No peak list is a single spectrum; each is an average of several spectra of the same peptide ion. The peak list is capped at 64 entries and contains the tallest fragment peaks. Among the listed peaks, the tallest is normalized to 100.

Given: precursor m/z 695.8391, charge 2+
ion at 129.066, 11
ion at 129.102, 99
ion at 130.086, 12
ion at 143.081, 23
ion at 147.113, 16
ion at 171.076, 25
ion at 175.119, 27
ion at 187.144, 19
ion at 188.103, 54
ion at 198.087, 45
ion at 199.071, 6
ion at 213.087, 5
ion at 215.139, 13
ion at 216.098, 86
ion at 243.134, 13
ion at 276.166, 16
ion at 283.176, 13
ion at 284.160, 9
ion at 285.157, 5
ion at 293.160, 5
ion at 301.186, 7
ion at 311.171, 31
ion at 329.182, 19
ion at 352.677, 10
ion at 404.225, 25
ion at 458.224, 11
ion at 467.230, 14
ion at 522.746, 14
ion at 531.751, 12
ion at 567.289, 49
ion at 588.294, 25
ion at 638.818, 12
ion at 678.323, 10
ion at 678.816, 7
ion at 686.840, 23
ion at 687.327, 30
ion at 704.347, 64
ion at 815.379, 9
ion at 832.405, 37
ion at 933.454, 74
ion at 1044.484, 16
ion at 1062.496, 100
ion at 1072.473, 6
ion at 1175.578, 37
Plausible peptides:
* NTIETQHYQTR | very strong, 99%
PTMs: none | Chemical formula: C58H91N19O21 | Calculated mass: 1389.6637 Da | Explained intensity: 78% | Bonds covered: 10 of 10 | Order not fixed by the main ion series: none
Matched peaks:
- y1, 175.119
- int. TI-CO, 187.144
- a2, 188.103
- b2-H2O, 198.087
- b2-NH3, 199.071
- int. TI, 215.139
- b2, 216.098
- int. IE, 243.134
- y2, 276.166
- a3, 301.186
- b3-H2O, 311.171
- b3, 329.182
- y5^2+, 352.677
- y3, 404.225
- b4, 458.224
- y7^2+, 467.230
- y8-H2O^2+, 522.746
- y8^2+, 531.751
- y4, 567.289
- y9^2+, 588.294
- y10^2+, 638.818
- parent-H2O^2+, 686.840
- b6, 687.327
- y5, 704.347
- y6-NH3, 815.379
- y6, 832.405
- y7, 933.454
- y8-H2O, 1044.484
- y8, 1062.496
- y9, 1175.578

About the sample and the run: Origin (species): Escherichia coli. Precursor fragmentation: HCD.